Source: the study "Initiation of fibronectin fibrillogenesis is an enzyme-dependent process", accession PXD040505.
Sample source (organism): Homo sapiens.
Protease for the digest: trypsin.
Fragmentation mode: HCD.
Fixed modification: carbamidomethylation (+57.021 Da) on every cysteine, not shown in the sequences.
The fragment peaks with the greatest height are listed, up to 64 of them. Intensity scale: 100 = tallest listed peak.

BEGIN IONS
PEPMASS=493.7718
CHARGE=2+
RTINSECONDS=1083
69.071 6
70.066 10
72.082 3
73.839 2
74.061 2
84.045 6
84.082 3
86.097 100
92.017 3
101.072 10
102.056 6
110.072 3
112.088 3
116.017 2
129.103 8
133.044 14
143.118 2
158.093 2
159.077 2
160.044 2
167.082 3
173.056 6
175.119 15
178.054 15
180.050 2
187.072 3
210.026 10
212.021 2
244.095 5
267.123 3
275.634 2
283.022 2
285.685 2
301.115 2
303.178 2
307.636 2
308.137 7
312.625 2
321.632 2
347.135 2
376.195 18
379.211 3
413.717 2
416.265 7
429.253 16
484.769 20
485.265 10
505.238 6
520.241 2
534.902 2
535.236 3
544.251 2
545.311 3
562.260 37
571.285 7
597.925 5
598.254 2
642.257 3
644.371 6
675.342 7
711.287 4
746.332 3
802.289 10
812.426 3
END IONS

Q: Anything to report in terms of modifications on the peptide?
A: No modifications to list.

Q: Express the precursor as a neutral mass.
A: The expression (m/z − 1.00728) × 2 evaluates to 985.529 Da.

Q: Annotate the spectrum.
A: 175.119 (y1 +R) | 303.178 (y2 +Q) | 416.265 (y3 +I) | 545.311 (y4 +E) | 644.371 (y5 +V) | 429.253 (y7^2+ +GR) | 187.072 (b2 +EG) | 571.285 (b5 +RVE) | 812.426 (b7 +IQ) | 158.093 (y1-NH3) | 102.056 (a1) | 159.077 (a2) | 484.769 (precursor-H2O^2+) | 485.265 (precursor-NH3^2+) | 72.082 (imm. V) | 84.045 (imm. E-H2O) | 86.097 (imm. L/I) | 101.072 (imm. Q) | 112.088 (imm. R-NH3)

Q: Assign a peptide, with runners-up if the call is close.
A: EGRVEIQR (confidence 0.99)

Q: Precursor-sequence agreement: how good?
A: The error is -1.5 ppm relative to the theoretical m/z of 493.7725.

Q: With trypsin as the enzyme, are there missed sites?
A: 1 (after R3).

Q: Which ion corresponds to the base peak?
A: m/z 86.097, ion imm. L/I, the immonium ion of leucine or isoleucine.